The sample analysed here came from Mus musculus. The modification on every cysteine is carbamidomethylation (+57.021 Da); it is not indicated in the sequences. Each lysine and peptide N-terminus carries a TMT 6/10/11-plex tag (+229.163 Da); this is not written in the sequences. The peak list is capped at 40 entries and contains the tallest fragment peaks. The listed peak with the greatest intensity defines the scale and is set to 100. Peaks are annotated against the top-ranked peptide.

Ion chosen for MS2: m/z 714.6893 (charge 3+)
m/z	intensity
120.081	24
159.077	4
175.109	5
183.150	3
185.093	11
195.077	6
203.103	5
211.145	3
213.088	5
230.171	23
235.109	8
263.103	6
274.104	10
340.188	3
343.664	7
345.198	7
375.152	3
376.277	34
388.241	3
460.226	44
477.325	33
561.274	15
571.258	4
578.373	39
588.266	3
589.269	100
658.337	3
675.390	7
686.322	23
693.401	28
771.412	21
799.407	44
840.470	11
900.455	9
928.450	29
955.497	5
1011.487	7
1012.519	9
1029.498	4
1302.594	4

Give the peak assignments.
y1 +K (376.277); y2 +T (477.325); y3 +T (578.373); y4 +N(deam) (693.401); y5 +F (840.470); y6 +D (955.497); y7 +G (1012.519); b1 +D (345.198); b2 +D (460.226); b3 +E (589.269); b4 +P (686.322); b5 +L (799.407); b6 +E (928.450); b7 +T (1029.498); b10 +TGD (1302.594); y4-H2O (675.390); b3-H2O (571.258); b7-H2O (1011.487); a3 (561.274); a5 (771.412); a6 (900.455); int. TG (159.077); int. TT-CO (175.109); int. PL-CO (183.150); int. TT-H2O (185.093); int. TT (203.103); int. PL (211.145); int. DF-CO (235.109); int. DF (263.103); int. TGD (274.104); int. EPL (340.188); int. TTGD (375.152); immonium F (120.081); whole tag (230.171)

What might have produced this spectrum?
DDEPLETTGDFN(deam)TTK, high, 99%